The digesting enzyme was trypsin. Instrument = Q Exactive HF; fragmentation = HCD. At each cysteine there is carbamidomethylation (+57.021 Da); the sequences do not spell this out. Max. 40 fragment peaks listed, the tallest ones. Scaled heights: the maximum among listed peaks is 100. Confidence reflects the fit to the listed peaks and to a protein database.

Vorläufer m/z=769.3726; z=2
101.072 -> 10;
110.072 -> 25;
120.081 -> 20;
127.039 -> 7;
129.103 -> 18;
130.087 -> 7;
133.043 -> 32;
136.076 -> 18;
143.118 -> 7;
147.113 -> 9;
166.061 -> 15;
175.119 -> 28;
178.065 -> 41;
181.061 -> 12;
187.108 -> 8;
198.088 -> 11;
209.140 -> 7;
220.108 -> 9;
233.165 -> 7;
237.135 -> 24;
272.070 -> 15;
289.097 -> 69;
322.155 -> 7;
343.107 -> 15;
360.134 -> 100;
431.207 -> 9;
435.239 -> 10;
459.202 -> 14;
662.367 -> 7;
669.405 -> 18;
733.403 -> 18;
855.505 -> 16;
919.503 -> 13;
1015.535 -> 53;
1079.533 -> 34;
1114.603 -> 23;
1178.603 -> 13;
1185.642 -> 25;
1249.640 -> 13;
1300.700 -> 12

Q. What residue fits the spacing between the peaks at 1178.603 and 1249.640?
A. Observed difference: 71.037. Matching residue: alanine (A). Residue mass: 71.037.

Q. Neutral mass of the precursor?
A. Multiplying (m/z − 1.00728) by 2 gives a neutral mass of 1536.731 Da.

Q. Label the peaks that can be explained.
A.
m/z 175.119: y1 +R
m/z 322.155: y2 +M(+15.99)
m/z 435.239: y3 +I
m/z 662.367: y5 +QV
m/z 733.403: y6 +A
m/z 919.503: y8 +SV
m/z 1079.533: y9 +C
m/z 1178.603: y10 +V
m/z 1249.640: y11 +A
m/z 289.097: b2 +CQ
m/z 360.134: b3 +A
m/z 459.202: b4 +V
m/z 669.405: y6-CH4SO
m/z 855.505: y8-CH4SO
m/z 1015.535: y9-CH4SO
m/z 1114.603: y10-CH4SO
m/z 1185.642: y11-CH4SO
m/z 272.070: b2-NH3
m/z 343.107: b3-NH3
m/z 133.043: a1
m/z 431.207: a4
m/z 187.108: int. SV
m/z 101.072: immonium Q

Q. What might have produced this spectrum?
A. CQAVCSVAQVIM(+15.99)R
How sure: 0.99

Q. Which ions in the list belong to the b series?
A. b2, b3 and b4.

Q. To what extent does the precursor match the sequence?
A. Error in ppm: +6.2 (calculated m/z 769.3678).

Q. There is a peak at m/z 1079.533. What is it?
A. Identity of m/z 1079.533: y9 - the last 9 residues (CSVAQVIMR), charge 1+.